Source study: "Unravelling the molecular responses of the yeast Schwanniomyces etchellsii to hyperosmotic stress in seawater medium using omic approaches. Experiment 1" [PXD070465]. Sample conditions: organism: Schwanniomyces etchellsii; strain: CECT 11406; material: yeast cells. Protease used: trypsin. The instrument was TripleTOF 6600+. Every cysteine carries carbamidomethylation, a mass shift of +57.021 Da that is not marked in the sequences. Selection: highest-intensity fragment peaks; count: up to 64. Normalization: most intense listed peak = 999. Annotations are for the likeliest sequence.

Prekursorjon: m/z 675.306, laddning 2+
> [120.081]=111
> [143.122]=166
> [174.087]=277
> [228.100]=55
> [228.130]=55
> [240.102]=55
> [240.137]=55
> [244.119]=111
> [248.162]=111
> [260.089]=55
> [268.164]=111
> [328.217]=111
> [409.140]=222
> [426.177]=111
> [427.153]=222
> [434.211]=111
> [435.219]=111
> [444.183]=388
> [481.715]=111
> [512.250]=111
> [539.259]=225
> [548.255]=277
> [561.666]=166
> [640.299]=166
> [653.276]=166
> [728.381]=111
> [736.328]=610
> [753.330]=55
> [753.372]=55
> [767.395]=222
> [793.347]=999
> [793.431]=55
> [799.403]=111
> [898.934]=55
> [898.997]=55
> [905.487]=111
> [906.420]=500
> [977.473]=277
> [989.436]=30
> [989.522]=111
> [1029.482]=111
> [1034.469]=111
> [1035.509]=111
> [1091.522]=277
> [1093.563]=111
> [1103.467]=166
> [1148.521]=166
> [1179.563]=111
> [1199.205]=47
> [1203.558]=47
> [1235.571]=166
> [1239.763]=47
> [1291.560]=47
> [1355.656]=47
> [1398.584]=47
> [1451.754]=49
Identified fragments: y3 = 434.211, y5 = 548.255, y7 = 736.328, y8 = 793.347, y9 = 906.420, y10 = 977.473, y11 = 1034.469, y12 = 1091.522, y13 = 1148.521, y14 = 1235.571, b6 = 444.183, b6-H2O = 426.177, b6-NH3 = 427.153, b7-H2O = 539.259, a2 = 174.087
First choice: NSGGGALGGMGGMQR
Match confidence: confident
Next best: none in contention
Modifications: none; Formula: C51H88N20O19S2; Monoisotopic mass: 1348.5976 Da; Matched intensity: 54%; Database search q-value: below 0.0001; Order not shown by the fragments: G9-M10, M13-R15